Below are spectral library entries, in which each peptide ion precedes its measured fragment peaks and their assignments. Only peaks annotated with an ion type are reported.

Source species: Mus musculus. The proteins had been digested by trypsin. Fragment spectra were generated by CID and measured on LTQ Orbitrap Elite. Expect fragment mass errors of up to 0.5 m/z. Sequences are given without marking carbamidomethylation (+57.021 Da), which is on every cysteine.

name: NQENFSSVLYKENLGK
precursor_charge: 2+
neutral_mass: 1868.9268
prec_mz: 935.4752
Mz: [372.12, 560.31, 616.15, 633.22, 688.39, 834.47, 851.48, 852.55, 906.29, 964.60, 965.59, 1063.65, 1064.64, 1150.76, 1237.71, 1238.64, 1384.72, 1498.66, 1499.64]
intensity: [38, 50, 25, 28, 50, 27, 100, 39, 45, 79, 32, 37, 24, 54, 63, 56, 30, 65, 47]
label: ["b(3)", "y(5)", "b(5)-17", "b(5)", "y(6)", "y(7)-17", "y(7)", "y(7) 13C", "b(8)", "y(8)", "y(8) 13C", "y(9)", "y(9) 13C", "y(10)", "y(11)", "y(11) 13C", "y(12)", "y(13)", "y(13) 13C"]
Chance of being right: 99%

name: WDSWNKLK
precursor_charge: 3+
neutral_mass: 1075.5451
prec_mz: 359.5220
Mz: [260.19, 344.63, 353.91, 388.31, 445.92, 465.82, 502.40]
intensity: [3, 100, 11, 15, 42, 15, 3]
label: ["y(2)", "y(5)(2+)", "prec-18(3+)", "y(3)", "y(7)(2+)", "b(7)(2+)", "y(4)"]
Chance of being right: 99%

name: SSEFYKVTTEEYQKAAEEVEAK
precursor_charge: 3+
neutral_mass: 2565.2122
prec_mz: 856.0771
Mz: [575.41, 598.15, 633.38, 698.11, 704.26, 755.26, 775.39, 776.43, 798.32, 827.04, 841.24, 846.53, 847.47, 932.26, 942.43, 974.43, 975.50, 977.34, 996.94, 1061.45, 1132.13, 1172.69, 1174.97, 1210.88, 1301.62, 1302.66, 1592.72]
intensity: [19, 24, 18, 30, 18, 31, 40, 18, 20, 30, 83, 100, 19, 15, 15, 39, 19, 82, 32, 14, 37, 16, 41, 18, 27, 15, 13]
label: ["y(5)", "b(15)(3+)", "y(11)(2+)", "y(12)(2+)", "y(6)", "y(19)(3+)", "y(7)", "y(7) 13C", "y(20)(3+)", "y(21)(3+)", "b(7)", "y(8)", "y(8) 13C", "b(16)(2+)", "b(8)", "y(9)", "y(9) 13C", "y(17)(2+)", "b(17)(2+)", "b(18)(2+)", "y(19)(2+)", "b(10)", "b(20)(2+)", "b(21)(2+)", "b(11)", "b(11) 13C", "b(13)"]
Chance of being right: 99%